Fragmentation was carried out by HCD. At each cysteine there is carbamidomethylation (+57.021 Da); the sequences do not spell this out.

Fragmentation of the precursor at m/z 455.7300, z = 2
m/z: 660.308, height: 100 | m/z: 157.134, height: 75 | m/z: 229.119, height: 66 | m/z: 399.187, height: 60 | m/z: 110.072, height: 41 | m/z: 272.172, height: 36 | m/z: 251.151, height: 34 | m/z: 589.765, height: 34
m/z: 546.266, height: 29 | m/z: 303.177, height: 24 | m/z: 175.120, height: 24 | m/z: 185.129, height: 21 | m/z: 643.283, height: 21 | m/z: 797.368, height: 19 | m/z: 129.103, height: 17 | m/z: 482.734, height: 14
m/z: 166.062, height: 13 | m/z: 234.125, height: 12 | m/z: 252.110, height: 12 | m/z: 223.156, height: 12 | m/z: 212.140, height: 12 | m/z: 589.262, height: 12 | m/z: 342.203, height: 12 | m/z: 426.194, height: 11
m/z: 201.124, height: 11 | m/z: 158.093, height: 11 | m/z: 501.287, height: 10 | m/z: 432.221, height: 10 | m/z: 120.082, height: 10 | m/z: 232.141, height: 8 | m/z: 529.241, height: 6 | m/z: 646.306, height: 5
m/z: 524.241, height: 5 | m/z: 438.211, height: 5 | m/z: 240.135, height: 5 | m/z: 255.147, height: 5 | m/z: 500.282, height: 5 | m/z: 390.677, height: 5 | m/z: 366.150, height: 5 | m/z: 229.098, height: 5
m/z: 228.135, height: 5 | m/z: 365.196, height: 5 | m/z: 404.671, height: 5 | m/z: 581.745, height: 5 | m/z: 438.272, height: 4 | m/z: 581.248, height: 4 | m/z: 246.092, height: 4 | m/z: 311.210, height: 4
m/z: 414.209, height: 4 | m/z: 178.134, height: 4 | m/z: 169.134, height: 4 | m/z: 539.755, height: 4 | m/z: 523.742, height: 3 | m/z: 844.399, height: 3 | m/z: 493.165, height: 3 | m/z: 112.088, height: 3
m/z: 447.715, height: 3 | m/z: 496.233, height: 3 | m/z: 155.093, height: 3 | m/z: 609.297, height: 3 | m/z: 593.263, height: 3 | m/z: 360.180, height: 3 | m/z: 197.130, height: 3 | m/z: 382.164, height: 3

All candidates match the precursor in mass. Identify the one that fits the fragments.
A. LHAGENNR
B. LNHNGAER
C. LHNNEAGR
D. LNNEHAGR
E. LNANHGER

Answer: C, LHNNEAGR. b and y ions that find a matching peak: 6 for A, 7 for B, 10 for C, 6 for D and 4 for E.

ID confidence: high
Labelled peaks: 110.072 -> imm(H), 112.088 -> imm(R-NH3), 158.093 -> y1-NH3, 175.120 -> y1, 223.156 -> a2, 232.141 -> y2, 251.151 -> b2, 252.110 -> int(HN), 303.177 -> y3, 365.196 -> b3, 366.150 -> int(HNN), 390.677 -> y7-NH3++, 399.187 -> y7++, 414.209 -> y4-H2O, 432.221 -> y4, 529.241 -> y5-NH3, 546.266 -> y5, 643.283 -> y6-NH3, 660.308 -> y6, 797.368 -> y7